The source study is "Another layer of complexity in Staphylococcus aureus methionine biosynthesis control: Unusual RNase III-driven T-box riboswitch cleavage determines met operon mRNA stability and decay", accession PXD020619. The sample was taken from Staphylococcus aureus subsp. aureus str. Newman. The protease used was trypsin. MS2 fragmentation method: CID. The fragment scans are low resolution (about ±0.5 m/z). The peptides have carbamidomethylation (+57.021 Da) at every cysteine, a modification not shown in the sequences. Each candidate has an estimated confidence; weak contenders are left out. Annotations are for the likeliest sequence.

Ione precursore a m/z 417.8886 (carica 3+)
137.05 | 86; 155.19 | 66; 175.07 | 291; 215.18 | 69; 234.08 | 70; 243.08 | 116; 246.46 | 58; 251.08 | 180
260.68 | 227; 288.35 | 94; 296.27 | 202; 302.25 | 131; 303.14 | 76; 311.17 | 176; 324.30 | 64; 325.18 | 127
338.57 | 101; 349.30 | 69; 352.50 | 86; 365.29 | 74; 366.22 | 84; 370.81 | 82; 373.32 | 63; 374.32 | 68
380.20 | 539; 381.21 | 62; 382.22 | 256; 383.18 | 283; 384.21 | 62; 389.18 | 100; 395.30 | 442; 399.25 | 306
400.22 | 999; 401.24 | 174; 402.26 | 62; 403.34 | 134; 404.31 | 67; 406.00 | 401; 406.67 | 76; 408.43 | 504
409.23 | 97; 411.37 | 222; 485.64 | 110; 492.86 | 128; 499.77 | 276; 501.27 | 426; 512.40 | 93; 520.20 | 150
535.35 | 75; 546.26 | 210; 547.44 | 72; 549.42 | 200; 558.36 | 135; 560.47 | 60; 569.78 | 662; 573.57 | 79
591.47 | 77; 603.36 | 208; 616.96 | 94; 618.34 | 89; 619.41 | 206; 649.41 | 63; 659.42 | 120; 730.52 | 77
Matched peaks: 155.19 is y1 +K(+8.01); 603.36 is y4 +WYV; 302.25 is y4²⁺; 370.81 is y5²⁺ +H; 501.27 is y7²⁺ +NF; 569.78 is y8²⁺ +H; 380.20 is y8³⁺; 251.08 is b2 +LH; 365.29 is b3 +N; 512.40 is b4 +F; 649.41 is b5 +H; 325.18 is b5²⁺; 499.77 is b7²⁺ +WY; 549.42 is b8²⁺ +V; 137.05 is y1-H2O; 399.25 is y3-H2O
Sequence: LHNFHWYVK(+8.01) (0.99)
Mods: a heavy SILAC label on K9
Chemical formula: C56[13C]6H82N14[15N]2O12
Calculated monoisotopic mass: 1250.6440 Da
Intensity explained: 32%
Bonds covered: 7 of 8
Taxon: Staphylococcus aureus